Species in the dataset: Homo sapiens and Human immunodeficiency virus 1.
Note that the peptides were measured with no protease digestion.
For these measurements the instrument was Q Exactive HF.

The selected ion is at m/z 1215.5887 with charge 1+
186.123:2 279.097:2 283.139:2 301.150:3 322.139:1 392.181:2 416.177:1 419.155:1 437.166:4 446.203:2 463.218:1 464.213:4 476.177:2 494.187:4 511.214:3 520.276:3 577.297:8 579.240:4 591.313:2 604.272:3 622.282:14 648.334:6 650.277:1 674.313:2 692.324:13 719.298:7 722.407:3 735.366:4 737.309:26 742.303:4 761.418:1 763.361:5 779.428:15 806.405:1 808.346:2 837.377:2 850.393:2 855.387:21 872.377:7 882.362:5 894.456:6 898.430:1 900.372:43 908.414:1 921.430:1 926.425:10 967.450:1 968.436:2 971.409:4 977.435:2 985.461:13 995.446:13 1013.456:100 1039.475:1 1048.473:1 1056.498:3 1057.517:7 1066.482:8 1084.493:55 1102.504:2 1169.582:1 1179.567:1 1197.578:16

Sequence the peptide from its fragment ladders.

The precursor has m/z 1215.5887 and charge 1+, which gives a neutral mass of 1214.581 Da.

y series read C-terminus first; origin at water plus a proton (19.018):
y ion 722.407: +703.389 = an unresolved gap
y ion 779.428: +57.021 = G
y ion 894.456: +115.028 = D
y ion 1057.517: +163.061 = Y
Whole peptide (MH+) minus the last y ion: 158.07 = a gap that may be A + S, or G + T (this step gives no order)

Take a proton (1.007) as the start and read the b series from the N-terminus:
b ion 322.139: +321.132 = an unresolved gap
b ion 437.166: +115.027 = D
b ion 494.187: +57.021 = G
b ion 622.282: +128.095 = K
b ion 737.309: +115.027 = D
b ion 900.372: +163.063 = Y
b ion 1013.456: +113.084 = L/I
b ion 1084.493: +71.037 = A
Beyond the last b ion, up to the whole peptide (MH+, less water): 113.09 = L/I

These singly charged ions give only part of the sequence: (158.07 Da)YDGKDYLAL. L = Leu or Ile.

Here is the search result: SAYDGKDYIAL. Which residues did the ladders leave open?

158.07: SA, 158.069 by calculation
Peptide mass: 1214.582 Da (calculated).

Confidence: near certain, 99%
Peak assignments:
ion	m/z
int(GK)	186.123
int(YD)	279.097
int(DGK)	301.150
b3	322.139
int(DYI)	392.181
int(DGKD)	416.177
b4	437.166
int(DYIA)	463.218
int(YDGK)	464.213
b5-H2O	476.177
b5	494.187
int(KDYI)	520.276
b6-H2O	604.272
b6	622.282
b7-H2O	719.298
y6	722.407
b7	737.309
y7-H2O	761.418
y7	779.428
a8	872.377
b8-H2O	882.362
y8	894.456
b8	900.372
a9	985.461
b9-H2O	995.446
b9	1013.456
a10	1056.498
y9	1057.517
b10-H2O	1066.482
b10	1084.493
precursor-H2O	1197.578